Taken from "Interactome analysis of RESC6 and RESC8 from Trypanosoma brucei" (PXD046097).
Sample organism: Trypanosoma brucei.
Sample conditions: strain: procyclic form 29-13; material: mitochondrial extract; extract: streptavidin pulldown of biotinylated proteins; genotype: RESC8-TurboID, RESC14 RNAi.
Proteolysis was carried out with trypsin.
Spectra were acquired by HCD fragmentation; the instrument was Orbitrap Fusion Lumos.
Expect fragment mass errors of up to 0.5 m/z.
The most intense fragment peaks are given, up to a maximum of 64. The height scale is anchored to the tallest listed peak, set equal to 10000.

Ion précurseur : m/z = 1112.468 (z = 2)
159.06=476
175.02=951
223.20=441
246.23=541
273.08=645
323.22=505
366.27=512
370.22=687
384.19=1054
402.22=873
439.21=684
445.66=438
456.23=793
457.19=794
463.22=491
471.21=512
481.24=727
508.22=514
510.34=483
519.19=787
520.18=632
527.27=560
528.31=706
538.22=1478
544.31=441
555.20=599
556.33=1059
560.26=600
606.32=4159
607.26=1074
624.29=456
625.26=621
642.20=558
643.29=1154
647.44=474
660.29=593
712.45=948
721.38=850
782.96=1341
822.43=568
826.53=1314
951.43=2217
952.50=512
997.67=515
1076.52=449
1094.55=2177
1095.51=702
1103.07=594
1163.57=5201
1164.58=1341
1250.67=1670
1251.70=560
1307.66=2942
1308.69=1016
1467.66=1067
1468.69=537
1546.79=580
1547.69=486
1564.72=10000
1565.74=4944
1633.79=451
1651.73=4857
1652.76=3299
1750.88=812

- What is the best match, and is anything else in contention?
  GNTGGSVSPC[Carbamidomethyl]GSPDETDSGTWR (high, 99%)

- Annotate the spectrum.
  1564.72,y(14)
1163.57,y(10)
1565.74,y(14) isotope
1651.73,y(15)
606.32,y(5)
1652.76,y(15) isotope
1307.66,y(12)
951.43,y(8)
1250.67,y(11)
782.96,y(14)++
1164.58,y(10) isotope
826.53,y(15)++
643.29,b(8)-NH3
607.26,y(5) isotope
1467.66,y(13)
556.33,b(7)-NH3
1308.69,y(12) isotope
175.02,y(1)
721.38,y(6)
1750.88,y(16)
457.19,b(6)-NH3
456.23,b(6)-H2O
519.19,y(4)
370.22,b(5)-NH3
273.08,b(3)
555.20,b(7)-H2O
660.29,b(8)
1546.79,y(14)-H2O
822.43,y(7)
1251.70,y(11) isotope
1468.69,y(13) isotope
952.50,y(8) isotope
159.06,imm W
1633.79,y(15)-H2O

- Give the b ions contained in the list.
  b3 and b8.

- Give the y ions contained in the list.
  y1, y4, y5, y6, y7, y8, y10, y11, y12, y13, y14, y15 and y16.

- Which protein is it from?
  Uncharacterized protein (Tb11.01.6320, Q381W5), residues 35 to 56.